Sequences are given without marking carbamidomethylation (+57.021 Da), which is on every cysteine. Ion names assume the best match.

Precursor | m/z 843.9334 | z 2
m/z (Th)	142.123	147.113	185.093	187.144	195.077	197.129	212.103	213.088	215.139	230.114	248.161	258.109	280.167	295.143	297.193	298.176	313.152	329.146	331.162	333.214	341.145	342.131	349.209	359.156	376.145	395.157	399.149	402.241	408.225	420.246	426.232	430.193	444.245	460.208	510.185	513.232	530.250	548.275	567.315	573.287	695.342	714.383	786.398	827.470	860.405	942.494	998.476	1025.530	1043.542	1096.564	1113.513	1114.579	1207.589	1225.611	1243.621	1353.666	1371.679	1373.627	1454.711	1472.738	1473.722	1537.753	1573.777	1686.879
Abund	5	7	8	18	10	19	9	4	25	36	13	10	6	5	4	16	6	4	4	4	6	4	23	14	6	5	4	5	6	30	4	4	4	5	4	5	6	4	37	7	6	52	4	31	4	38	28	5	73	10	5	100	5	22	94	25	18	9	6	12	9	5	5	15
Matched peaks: 147.113 [y1]; 248.161 [y2]; 349.209 [y3]; 420.246 [y4]; 567.315 [y5]; 714.383 [y6]; 827.470 [y7]; 942.494 [y8]; 1043.542 [y9]; 1114.579 [y10]; 1243.621 [y11]; 1371.679 [y12]; 1472.738 [y13]; 1573.777 [y14]; 215.139 [b2]; 444.245 [b4]; 573.287 [b5]; 860.405 [b8]; 1025.530 [y9-H2O]; 1096.564 [y10-H2O]; 1225.611 [y11-H2O]; 1353.666 [y12-H2O]; 1454.711 [y13-H2O]; 197.129 [b2-H2O]; 298.176 [b3-H2O]; 426.232 [b4-H2O]; 187.144 [a2]; 212.103 [int TQ-H2O]; 230.114 [int TQ]; 258.109 [int QE]; 295.143 [int FF]; 313.152 [int TTQ-H2O]; 329.146 [int QEA]; 331.162 [int TTQ]; 341.145 [int TQE-H2O]; 359.156 [int TQE]; 430.193 [int TQEA]; 460.208 [int TTQE]
Candidate: LTTQEATDIFFATTK
Match confidence: secure
Modified residues: none
Molecular formula: C76H119N17O26
Calculated mass: 1685.8512 Da
Precursor error: +0.6 ppm
Explained intensity: 82%
Precursor neutral mass: 1685.852 Da

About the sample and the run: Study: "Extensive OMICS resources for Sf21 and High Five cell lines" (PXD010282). The study covers Spodoptera frugiperda and Trichoplusia ni. The sample: strain: High Five; material: cells; extract: tryptic peptides, high pH reversed-phase prefractionated; method: MaxQuant Andromeda peak list, HCD FTMS. Proteins were cut into peptides with trypsin. Processing: isotope clusters collapsed and converted to charge 1; other peaks left as measured.